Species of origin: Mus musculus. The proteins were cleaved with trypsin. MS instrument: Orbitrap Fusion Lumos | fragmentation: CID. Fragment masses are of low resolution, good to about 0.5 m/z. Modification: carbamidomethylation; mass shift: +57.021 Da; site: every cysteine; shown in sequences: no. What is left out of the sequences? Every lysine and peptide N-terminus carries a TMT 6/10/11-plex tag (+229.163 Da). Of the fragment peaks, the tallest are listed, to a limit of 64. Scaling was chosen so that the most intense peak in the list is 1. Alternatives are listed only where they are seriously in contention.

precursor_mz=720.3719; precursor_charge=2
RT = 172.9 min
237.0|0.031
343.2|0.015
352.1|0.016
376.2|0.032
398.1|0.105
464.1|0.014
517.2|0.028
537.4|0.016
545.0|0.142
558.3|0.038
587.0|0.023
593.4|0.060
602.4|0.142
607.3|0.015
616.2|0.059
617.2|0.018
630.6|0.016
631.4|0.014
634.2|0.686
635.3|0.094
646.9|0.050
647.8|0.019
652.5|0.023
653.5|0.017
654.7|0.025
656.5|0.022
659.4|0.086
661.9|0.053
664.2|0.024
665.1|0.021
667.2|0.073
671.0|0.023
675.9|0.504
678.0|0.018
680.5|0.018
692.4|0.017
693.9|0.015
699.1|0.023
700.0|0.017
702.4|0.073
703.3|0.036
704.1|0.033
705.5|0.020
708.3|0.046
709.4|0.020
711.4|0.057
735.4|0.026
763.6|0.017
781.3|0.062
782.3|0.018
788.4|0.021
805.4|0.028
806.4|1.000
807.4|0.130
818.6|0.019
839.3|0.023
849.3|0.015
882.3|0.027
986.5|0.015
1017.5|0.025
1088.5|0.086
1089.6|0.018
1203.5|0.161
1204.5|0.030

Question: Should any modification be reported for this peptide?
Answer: No, there is none to report.

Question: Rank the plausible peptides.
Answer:
- LSQTFPNADFA, 99%

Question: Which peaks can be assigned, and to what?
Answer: 237.0 -> y2, 352.1 -> y3, 558.3 -> b3, 616.2 -> y6-18, 634.2 -> y6, 635.3 -> y6+i, 659.4 -> b4, 711.4 -> parent-18(2+), 781.3 -> y7, 782.3 -> y7+i, 788.4 -> b5-18, 806.4 -> b5, 807.4 -> b5+i, 882.3 -> y8, 1017.5 -> b7, 1088.5 -> b8, 1089.6 -> b8+i, 1203.5 -> b9, 1204.5 -> b9+i

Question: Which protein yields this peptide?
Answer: Albumin (Alb, P07724), residues 243 to 253.

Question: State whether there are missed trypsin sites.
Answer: The peptide contains none.